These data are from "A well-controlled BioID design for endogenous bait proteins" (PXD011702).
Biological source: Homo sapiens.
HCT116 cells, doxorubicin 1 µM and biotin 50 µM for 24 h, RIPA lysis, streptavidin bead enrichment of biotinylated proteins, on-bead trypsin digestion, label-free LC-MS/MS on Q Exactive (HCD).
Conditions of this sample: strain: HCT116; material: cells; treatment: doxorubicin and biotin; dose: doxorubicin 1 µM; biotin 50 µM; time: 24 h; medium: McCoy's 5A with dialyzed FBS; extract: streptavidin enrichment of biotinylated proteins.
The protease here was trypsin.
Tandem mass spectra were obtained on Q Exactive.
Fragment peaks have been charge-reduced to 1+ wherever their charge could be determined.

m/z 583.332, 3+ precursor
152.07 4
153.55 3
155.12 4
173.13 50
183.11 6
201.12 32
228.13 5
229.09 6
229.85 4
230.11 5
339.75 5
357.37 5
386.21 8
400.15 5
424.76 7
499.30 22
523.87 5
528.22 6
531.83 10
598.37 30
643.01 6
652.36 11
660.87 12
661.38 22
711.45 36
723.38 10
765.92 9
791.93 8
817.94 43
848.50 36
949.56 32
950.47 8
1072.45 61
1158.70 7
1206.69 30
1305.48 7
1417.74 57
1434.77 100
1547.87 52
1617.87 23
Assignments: a2+ (173.13), b2-H2O+ (183.11), b2+ (201.12), internal-LN (228.13), internal-NN (229.09), y2+ (230.11), y3+ (386.21), y7++ (424.76), y4+ (499.30), y9++ (531.83), y5+ (598.37), y12-NH3++ (652.36), y12++ (660.87), y6+ (711.45), y14-NH3++ (765.92), y15++ (817.94), y7+ (848.50), y8+ (949.56), y11+ (1206.69), y13-NH3+ (1417.74), y13+ (1434.77), y14+ (1547.87), y15-NH3+ (1617.87)
Call: LSLNNGSITHLVIRPN
Confidence: near certain
Modified residues: none | Elemental formula: C76H130N24O23 | Theoretical neutral mass: 1746.9741 Da | Cleavages seen: 13 of 15 | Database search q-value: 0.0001 | Source protein: Serine/threonine-protein phosphatase PGAM5, mitochondrial (PGAM5, Q96HS1) | Specificity: one end was not made by the enzyme